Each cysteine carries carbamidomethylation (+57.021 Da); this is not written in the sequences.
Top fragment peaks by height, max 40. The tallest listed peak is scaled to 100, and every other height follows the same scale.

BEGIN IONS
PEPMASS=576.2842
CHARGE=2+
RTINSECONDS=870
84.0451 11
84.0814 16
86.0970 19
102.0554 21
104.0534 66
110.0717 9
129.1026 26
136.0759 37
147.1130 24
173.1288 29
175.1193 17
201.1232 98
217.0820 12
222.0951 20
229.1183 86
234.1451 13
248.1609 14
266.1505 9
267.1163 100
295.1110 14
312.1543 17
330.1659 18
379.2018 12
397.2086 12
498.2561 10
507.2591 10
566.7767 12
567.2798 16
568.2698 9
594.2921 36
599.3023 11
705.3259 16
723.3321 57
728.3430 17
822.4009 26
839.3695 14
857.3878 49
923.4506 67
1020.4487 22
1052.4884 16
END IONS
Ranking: {"VETVESGAMTK": "99%"}
Calculated mass: 1150.5540 Da | Precursor error: -0.1 ppm | Explained intensity: 61% | Bonds covered: 9 of 10 | Source protein: Isocitrate dehydrogenase [NADP], mitochondrial (IDH2, P48735) | Protein positions: 403-413 | Organism: Homo sapiens | Measured neutral mass: 1150.554 Da
Fragment annotation: {"y1+": 147.11, "y2+": 248.16, "y3+": 379.20, "y5+": 507.26, "y6+": 594.29, "y7+": 723.33, "y8+": 822.40, "y9+": 923.45, "y10+": 1052.49, "b2+": 229.12, "b3+": 330.17, "y1-H2O+": 129.10, "y7-H2O+": 705.33, "b3-H2O+": 312.15, "a2+": 201.12, "p-H2O++": 567.28, "ES internal": 217.08, "Imm-E-H2O": 84.05, "Imm-K-NH3": 84.08, "Imm-E": 102.06, "Imm-M": 104.05}

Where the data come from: The biological material was derived from Homo sapiens. Sample details: run type: fraction series; strain: Hep3B; material: cells; health: hepatocellular carcinoma; method: Q Exactive, data-dependent LC-MS/MS; fraction: fraction 16. The fragments were produced by HCD.